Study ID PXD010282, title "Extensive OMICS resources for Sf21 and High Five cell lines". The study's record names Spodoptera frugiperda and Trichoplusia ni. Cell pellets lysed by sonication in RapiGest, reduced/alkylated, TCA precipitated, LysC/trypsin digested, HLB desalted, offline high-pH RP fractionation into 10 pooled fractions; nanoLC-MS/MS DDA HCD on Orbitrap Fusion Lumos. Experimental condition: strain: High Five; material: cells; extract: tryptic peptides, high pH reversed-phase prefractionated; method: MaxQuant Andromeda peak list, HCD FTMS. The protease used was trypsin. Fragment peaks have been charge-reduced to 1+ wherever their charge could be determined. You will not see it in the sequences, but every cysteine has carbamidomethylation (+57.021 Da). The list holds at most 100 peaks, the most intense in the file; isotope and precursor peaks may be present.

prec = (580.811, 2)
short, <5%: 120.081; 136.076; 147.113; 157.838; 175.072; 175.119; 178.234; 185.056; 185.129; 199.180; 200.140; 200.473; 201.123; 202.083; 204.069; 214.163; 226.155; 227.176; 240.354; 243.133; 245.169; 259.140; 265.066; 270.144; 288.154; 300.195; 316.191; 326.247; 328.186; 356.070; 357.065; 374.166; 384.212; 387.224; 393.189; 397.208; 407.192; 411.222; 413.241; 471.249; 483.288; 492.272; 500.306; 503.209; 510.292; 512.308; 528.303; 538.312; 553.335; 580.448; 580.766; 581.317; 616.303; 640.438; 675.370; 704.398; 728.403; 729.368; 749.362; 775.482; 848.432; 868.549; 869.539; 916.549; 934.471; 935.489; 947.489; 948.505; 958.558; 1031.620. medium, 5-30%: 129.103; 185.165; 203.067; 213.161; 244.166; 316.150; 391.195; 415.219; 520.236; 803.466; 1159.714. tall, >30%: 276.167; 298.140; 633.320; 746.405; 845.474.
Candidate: DSLVLLEDTR, probability 99%
Mods: none
Molecular formula: C49H85N13O19
Calculated mass: 1159.6085 Da
Matched intensity: 81%
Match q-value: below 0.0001
Source protein: Protein lava lamp-like (LOC113508037, A0A7E5X0V2)
Organism: Trichoplusia ni
Order not fixed by the main ion series: D1-S2
What each peak is:
| m/z | ion |
|---|---|
| 175.072 | a2 |
| 175.119 | y1 |
| 185.056 | b2-H2O |
| 185.165 | internal LV-CO |
| 199.180 | internal LL-CO |
| 201.123 | internal SL |
| 203.067 | b2 |
| 204.069 | b2 M+1 |
| 213.161 | internal LV |
| 214.163 | internal LV M+1 |
| 227.176 | internal LL |
| 243.133 | internal LE |
| 259.140 | y2-NH3 |
| 276.167 | y2 |
| 288.154 | a3 |
| 298.140 | b3-H2O |
| 300.195 | internal SLV |
| 316.150 | b3 |
| 374.166 | y3-NH3 |
| 387.224 | a4 |
| 391.195 | y3 |
| 397.208 | b4-H2O |
| 415.219 | b4 |
| 471.249 | internal LLED |
| 500.306 | a5 |
| 503.209 | y4-NH3 |
| 510.292 | b5-H2O |
| 520.236 | y4 |
| 528.303 | b5 |
| 633.320 | y5 |
| 746.405 | y6 |
| 845.474 | y7 |
| 958.558 | y8 |